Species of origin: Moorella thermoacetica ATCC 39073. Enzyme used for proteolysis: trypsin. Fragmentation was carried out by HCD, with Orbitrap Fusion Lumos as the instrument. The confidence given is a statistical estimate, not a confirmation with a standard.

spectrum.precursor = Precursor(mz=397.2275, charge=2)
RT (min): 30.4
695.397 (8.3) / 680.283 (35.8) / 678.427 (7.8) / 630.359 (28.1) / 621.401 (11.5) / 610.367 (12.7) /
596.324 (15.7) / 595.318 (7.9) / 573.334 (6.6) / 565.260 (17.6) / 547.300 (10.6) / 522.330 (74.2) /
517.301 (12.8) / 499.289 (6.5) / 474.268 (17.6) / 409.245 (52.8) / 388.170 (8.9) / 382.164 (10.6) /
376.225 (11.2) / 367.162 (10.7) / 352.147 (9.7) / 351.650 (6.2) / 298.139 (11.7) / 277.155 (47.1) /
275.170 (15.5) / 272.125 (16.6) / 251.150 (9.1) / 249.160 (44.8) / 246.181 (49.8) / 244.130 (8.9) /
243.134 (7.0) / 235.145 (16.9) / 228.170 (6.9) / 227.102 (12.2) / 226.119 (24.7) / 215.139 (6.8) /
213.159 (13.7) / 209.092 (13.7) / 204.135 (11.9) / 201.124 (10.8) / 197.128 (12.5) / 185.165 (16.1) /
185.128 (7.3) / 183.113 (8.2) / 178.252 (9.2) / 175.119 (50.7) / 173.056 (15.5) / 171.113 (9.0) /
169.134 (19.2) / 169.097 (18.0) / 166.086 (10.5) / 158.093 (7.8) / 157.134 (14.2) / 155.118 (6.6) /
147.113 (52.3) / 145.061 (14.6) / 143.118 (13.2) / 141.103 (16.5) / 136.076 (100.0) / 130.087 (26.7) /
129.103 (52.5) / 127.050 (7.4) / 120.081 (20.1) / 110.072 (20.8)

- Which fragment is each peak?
  y1-H2O (129.10), y1-NH3 (130.09), imm Y (136.08), a2 (145.06), y1 (147.11), b2 (173.06), y2-H2O (228.17), a3 (244.13), y2 (246.18), b3 (272.13), int(VIY) (376.23), y3 (409.25), y4 (522.33), y5 (621.40)

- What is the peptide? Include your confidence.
  DGVIYVK - 0.99

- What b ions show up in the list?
  b2 and b3.